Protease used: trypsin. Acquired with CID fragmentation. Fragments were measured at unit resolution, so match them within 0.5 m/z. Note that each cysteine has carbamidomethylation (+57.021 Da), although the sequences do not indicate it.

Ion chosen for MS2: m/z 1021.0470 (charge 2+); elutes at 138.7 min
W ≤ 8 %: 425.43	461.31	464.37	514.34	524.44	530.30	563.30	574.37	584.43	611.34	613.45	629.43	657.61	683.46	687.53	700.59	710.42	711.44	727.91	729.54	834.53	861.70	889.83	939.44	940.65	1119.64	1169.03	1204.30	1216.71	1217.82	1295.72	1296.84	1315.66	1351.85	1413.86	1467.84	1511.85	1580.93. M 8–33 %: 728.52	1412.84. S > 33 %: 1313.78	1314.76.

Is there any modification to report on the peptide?
No modifications to list.

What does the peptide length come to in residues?
Length: 19 residues.

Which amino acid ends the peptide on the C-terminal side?
It is arginine (R).

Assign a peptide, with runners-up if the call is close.
DFGPLVVPPGEVFLLGDNR 99%

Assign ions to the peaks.
y12: 1313.78
y12 13C: 1314.76
y13: 1412.84
b7: 728.52
b6: 629.43
y13 13C: 1413.86
b7-H2O: 710.42
b7 13C: 729.54
y14: 1511.85
y11: 1216.71
y12^2+: 657.61
b15: 1580.93
a7: 700.59
y7: 834.53
b7-H2O 13C: 711.44
y4: 461.31
y5: 574.37
y11 13C: 1217.82
b14: 1467.84